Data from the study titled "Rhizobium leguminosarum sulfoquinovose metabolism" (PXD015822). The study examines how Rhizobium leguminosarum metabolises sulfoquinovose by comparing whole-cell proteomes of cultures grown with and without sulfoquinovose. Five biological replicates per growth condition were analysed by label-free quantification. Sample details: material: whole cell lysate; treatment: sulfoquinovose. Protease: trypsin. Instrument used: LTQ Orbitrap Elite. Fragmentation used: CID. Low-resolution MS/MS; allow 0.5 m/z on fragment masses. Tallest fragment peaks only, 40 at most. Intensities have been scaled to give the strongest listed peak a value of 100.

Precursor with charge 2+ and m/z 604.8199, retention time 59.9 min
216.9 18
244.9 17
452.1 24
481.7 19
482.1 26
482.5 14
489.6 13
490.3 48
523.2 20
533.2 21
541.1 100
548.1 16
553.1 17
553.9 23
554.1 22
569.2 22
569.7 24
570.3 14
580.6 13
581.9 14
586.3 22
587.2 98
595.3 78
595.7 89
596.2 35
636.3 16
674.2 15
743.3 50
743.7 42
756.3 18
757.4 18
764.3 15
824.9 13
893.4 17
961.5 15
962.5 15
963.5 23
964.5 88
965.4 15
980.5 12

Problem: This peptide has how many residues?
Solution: 11 residues.

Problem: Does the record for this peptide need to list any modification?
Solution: No, none to report.

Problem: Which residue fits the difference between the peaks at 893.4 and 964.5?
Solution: A difference of 71.1 is observed; it matches alanine (A), residue mass 71.0.

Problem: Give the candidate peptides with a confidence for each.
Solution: LMAEQLAGFTK
Match confidence: 0.99
Runners-up: none in contention

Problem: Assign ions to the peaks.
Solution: y4+ at 452.1, y5+ at 523.2, y6+ at 636.3, y7+ at 764.3, y8+ at 893.4, y9+ at 964.5, b9+ at 961.5, precursor-H2O++ at 595.7, y9+ M+1 at 965.4

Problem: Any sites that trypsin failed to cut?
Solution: Zero missed sites.

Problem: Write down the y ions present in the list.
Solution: y4, y5, y6, y7, y8 and y9.